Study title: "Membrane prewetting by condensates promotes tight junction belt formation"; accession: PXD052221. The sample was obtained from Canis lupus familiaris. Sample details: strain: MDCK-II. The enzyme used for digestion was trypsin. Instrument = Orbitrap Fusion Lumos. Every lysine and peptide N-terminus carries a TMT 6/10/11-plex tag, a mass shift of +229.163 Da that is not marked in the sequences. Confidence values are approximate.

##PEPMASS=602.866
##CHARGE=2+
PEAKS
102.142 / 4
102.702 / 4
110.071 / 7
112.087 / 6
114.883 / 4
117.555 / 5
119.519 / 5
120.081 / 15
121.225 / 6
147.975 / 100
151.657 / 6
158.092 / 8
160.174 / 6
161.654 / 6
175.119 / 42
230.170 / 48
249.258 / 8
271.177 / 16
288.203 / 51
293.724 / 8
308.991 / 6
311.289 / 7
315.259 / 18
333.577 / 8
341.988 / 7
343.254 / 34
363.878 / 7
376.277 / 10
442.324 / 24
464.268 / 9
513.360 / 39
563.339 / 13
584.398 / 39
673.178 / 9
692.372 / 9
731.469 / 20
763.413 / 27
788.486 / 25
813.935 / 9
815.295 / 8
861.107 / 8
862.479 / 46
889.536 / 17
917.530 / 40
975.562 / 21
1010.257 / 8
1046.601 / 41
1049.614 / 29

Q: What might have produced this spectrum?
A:
#1 LVAAFGELR, 99%

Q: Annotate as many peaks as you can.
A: 112.087: imm. R-NH3, 120.081: imm. F, 158.092: y1-NH3+, 175.119: y1+, 230.170: intact tag, 271.177: y2-NH3+, 288.203: y2+, 315.259: a1+, 343.254: b1+, 442.324: b2+, 513.360: b3+, 584.398: b4+, 692.372: y6+, 731.469: b5+, 763.413: y7+, 788.486: b6+, 862.479: y8+, 889.536: a7+, 917.530: b7+

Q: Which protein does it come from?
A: von Willebrand factor A domain-containing protein 8 (A0A8C0NZU0), residues 955 to 963 (not unique: other genes encoding it, 4).

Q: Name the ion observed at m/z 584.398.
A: Assignment for m/z 584.398: b4+, i.e. the first 4 residues (LVAA), charge 1+.

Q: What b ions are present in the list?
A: b1, b2, b3, b4, b5, b6 and b7.

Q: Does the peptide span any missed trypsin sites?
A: No site was missed.